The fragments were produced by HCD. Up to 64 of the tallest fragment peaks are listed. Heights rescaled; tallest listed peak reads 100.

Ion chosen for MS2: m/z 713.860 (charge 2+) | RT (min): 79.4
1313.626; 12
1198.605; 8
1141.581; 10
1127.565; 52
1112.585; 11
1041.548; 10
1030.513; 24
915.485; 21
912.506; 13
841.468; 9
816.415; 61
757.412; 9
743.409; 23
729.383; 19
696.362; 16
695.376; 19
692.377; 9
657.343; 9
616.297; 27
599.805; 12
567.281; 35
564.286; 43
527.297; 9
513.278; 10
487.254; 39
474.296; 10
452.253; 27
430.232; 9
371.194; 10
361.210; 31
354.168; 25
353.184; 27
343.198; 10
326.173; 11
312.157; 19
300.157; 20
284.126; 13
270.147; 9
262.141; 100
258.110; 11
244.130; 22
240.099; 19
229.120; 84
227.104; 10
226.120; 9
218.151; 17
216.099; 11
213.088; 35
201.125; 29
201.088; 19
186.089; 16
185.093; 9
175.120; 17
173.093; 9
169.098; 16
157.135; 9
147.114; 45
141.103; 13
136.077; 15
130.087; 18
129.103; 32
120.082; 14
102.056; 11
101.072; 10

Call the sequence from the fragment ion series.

Precursor at m/z 713.860 and 2+, hence neutral mass 1425.705 Da.

With water plus a proton (19.018) as the starting point, the y ladder from the C-terminus reads:
y1 147.114: +128.096 = K
y2 218.151: +71.037 = A
y4 430.232: +212.081 = a gap consistent with D + P
y5 487.254: +57.022 = G
y6 616.297: +129.043 = E
y7 729.383: +113.086 = L/I
y8 816.415: +87.032 = S
y9 915.485: +99.070 = V
y10 1030.513: +115.028 = D
y11 1127.565: +97.052 = P
y12 1198.605: +71.040 = A
y13 1313.626: +115.021 = D
Last y ion to whole peptide (MH+): 113.09 = L/I

The b series goes from the N-terminus, and its starting value is a proton (1.007):
b2 229.120: +228.113 = a gap consistent with D + L/I, or E + V, or M + P
b3 300.157: +71.037 = A

These singly charged ions give only part of the sequence: LDAPDVSLEG<gap 212.081>AK. Leu and Ile weigh the same, so both are written L.

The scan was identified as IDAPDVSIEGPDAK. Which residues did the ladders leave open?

The gap of 212.081 is PD, calculated 212.080.
The whole peptide comes to 1425.699 Da, against 1425.705 measured.

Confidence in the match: 99%
Peaks accounted for: {"147.114": "y1 +K", "218.151": "y2 +A", "430.232": "y4 +PD", "487.254": "y5 +G", "616.297": "y6 +E", "729.383": "y7 +I", "816.415": "y8 +S", "915.485": "y9 +V", "1030.513": "y10 +D", "1127.565": "y11 +P", "564.286": "y11^2", "1198.605": "y12 +A", "599.805": "y12^2", "1313.626": "y13 +D", "229.120": "b2 +ID", "300.157": "b3 +A", "129.103": "y1-H2O", "130.087": "y1-NH3", "201.125": "a2", "141.103": "internal AP-CO", "169.098": "internal AP", "185.093": "internal PD-CO", "213.088": "internal PD", "284.126": "internal DAP", "312.157": "internal PDV", "102.056": "imm E"}